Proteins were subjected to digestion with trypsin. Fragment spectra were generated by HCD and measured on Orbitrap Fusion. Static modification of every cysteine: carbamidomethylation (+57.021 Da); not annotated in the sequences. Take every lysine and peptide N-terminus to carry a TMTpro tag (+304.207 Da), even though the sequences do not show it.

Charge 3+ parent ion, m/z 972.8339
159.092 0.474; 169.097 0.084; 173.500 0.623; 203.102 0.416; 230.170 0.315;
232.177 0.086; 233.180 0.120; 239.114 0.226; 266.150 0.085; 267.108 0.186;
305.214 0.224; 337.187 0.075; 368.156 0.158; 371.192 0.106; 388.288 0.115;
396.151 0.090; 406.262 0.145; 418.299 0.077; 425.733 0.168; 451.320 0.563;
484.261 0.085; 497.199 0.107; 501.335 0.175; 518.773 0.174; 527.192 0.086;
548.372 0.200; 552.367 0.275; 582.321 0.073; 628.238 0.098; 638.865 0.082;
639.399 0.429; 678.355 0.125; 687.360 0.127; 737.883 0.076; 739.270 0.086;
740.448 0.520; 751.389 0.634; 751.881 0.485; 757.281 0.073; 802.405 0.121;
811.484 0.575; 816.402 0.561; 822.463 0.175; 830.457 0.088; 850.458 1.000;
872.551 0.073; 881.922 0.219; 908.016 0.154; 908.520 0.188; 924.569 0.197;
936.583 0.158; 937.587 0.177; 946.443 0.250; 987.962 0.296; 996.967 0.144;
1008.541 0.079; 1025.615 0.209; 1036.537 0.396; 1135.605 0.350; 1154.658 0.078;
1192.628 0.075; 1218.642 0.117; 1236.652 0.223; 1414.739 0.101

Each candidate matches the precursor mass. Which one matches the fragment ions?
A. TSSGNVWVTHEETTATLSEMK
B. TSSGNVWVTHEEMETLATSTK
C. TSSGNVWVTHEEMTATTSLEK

The answer is TSSGNVWVTHEEMETLATSTK, option B.

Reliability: almost certain, 99%
Marked peaks: W immonium at 159.092; internal TH at 239.114; internal HE at 267.108; cleaved tag at 305.214; internal THE at 368.156; internal HEE at 396.151; b1 at 406.262; y1 at 451.320; internal THEE at 497.199; internal HEEM at 527.192; y2 at 552.367; y3 at 639.399; b10-H2O 2+ at 678.355; b10 2+ at 687.360; y4 at 740.448; b5 at 751.389; b11 2+ at 751.881; y5 at 811.484; b12 2+ at 816.402; a6 at 822.463; b6 at 850.458; b13 2+ at 881.922; y6 at 924.569; b14 2+ at 946.443; b15-H2O 2+ at 987.962; b15 2+ at 996.967; a7 at 1008.541; y7 at 1025.615; b7 at 1036.537; b8 at 1135.605; y8 at 1154.658; b9-H2O at 1218.642; b9 at 1236.652; y10 at 1414.739